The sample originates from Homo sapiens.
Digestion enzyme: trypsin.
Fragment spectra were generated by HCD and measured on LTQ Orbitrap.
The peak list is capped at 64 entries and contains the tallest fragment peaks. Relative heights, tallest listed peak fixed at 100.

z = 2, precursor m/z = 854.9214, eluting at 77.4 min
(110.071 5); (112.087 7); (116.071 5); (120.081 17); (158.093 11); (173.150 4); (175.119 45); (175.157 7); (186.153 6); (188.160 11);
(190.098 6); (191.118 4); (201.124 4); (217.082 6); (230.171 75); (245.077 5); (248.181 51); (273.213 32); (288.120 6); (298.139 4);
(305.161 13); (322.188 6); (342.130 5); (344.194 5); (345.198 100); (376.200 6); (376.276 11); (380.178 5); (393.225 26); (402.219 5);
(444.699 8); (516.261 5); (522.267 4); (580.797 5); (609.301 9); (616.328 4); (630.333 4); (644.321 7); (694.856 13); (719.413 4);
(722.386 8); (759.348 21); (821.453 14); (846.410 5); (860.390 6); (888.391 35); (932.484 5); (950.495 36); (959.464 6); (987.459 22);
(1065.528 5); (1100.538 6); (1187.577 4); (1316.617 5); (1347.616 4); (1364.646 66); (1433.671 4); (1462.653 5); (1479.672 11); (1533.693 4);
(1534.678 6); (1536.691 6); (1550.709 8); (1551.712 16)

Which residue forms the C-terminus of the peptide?
It is arginine (R).

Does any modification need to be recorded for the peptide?
Yes, the peptide bears a TMT 6/10/11-plex tag on the N-terminus and deamidation on N1.

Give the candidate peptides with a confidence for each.
(+229.16)-N(+0.98)GNQDEVLSEAFR - 0.99

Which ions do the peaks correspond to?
[(345.20, "b1"), (230.17, "tag ion"), (1364.65, "y12"), (175.12, "y1"), (950.50, "y8"), (888.39, "b6"), (393.23, "y3"), (987.46, "b7"), (759.35, "b5"), (120.08, "immonium F"), (821.45, "y7"), (305.16, "y2-NH3"), (158.09, "y1-NH3"), (609.30, "y5"), (722.39, "y6"), (112.09, "immonium R-NH3"), (644.32, "b4"), (959.46, "a7"), (860.39, "a6"), (1100.54, "b8"), (376.20, "y3-NH3"), (288.12, "int(SEA)"), (217.08, "int(SE)"), (322.19, "y2"), (1065.53, "y9"), (516.26, "b3"), (932.48, "y8-H2O"), (402.22, "b2"), (245.08, "int(DE)"), (1316.62, "b10"), (846.41, "parent-NH3²⁺"), (616.33, "a4"), (201.12, "int(LS)"), (1347.62, "y12-NH3"), (522.27, "y4"), (1187.58, "b9")]

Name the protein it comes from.
Sentrin-specific protease 1 (SENP1, Q9P0U3), residues 437 to 449.